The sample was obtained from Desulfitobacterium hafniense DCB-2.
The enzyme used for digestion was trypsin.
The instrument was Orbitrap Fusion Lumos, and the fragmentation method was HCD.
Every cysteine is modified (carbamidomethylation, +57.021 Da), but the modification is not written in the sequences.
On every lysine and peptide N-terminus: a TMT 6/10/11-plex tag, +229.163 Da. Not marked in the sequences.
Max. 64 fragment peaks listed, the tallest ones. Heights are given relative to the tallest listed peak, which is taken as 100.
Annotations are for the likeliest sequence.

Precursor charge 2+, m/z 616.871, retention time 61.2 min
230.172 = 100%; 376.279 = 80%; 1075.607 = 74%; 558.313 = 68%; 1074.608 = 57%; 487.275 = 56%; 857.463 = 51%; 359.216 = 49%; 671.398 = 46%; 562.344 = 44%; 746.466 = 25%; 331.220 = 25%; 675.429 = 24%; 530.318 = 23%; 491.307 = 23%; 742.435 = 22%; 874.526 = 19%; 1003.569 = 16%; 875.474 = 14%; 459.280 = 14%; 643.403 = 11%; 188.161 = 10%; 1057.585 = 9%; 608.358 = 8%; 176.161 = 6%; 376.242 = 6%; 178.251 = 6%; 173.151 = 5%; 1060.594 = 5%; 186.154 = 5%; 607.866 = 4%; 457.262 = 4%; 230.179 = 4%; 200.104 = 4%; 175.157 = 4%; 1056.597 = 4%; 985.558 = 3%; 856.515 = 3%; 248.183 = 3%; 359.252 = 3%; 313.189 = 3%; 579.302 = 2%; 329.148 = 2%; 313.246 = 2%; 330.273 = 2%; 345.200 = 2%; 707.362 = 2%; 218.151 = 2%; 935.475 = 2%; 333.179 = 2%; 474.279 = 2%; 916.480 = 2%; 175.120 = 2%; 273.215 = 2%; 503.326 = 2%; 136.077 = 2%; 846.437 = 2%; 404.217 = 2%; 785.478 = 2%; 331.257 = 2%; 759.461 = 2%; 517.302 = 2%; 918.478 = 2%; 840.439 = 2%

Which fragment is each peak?
200.104 internal-QA, 230.172 whole tag, 313.189 internal-QAI, 331.220 a1, 359.216 b1, 359.252 y1-NH3, 376.279 y1, 459.280 a2, 474.279 y2-NH3, 487.275 b2, 491.307 y2, 530.318 a3, 558.313 b3, 562.344 y3, 607.866 parent-H2O^2+, 608.358 parent-NH3^2+, 643.403 a4, 671.398 b4, 675.429 y4, 742.435 b5, 746.466 y5, 840.439 b6-NH3, 856.515 y6-H2O, 857.463 b6, 874.526 y6

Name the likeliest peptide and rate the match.
EQAIADK, probability 0.99

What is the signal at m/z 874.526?
The peak at m/z 874.526 is y6: the last 6 residues (QAIADK), charge 1+.